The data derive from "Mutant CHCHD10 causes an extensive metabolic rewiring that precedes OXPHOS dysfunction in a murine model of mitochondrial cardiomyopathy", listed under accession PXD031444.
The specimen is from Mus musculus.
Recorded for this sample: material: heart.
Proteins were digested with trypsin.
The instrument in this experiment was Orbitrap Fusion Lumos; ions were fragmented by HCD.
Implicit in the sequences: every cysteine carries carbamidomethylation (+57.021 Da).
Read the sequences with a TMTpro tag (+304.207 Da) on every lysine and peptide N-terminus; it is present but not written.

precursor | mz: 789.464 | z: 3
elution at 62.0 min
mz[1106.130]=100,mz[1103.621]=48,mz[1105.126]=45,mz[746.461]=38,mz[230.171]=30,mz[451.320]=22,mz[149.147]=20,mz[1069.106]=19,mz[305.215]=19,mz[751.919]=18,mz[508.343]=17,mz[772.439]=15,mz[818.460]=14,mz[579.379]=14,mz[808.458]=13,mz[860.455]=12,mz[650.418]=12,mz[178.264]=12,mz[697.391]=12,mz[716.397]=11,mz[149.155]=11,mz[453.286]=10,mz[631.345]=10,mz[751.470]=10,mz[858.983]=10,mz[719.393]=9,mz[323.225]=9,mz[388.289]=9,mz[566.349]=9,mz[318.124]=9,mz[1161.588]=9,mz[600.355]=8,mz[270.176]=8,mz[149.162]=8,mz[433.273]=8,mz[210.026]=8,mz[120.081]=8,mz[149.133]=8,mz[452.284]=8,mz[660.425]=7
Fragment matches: 451.320 y1 +K, 508.343 y2 +G, 579.379 y3 +A, 650.418 y4 +A, 751.470 y5 +T, 433.273 b1 +Q, 631.345 b5^2+, 716.397 b7^2+ +VA, 751.919 b8^2+ +A, 808.458 b9^2+ +L, 858.983 b10^2+ +T, 305.215 whole tag
Peptide matches:
- QMKNEVAALTAAGK with a sodium ion in place of a proton (+21.982 Da) (unlocalised) (highly likely)
Protein: ATP synthase F(1) complex subunit gamma, mitochondrial (Atp5f1c, Q91VR2) | Species: Mus musculus | Measured neutral mass: 2365.370 Da